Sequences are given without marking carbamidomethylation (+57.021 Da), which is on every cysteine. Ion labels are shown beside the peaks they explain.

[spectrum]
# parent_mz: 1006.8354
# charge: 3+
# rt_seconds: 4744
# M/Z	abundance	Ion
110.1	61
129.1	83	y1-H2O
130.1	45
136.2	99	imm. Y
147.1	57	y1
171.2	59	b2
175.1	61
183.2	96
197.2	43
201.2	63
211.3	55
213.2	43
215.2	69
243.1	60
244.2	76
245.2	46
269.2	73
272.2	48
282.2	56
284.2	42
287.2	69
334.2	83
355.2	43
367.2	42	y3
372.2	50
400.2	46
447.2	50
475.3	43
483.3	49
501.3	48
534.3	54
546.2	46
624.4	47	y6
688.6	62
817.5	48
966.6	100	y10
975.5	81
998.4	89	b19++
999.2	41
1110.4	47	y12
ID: VAAESAKPEYASYM[Oxidation]PIAISGAASLAADYGK
P(correct): 0.60
Other candidates: anything else, probability 0.40
Precursor neutral mass: 3017.484 Da

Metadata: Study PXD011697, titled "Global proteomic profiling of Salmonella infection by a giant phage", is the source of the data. Taxonomy: Salmonella phage SPN3US. Sample conditions: material: cells; medium: M9CA medium with glucose. Cleavage enzyme: trypsin. MS used: Orbitrap Fusion Lumos. The fragment scans are low resolution (about ±0.5 m/z).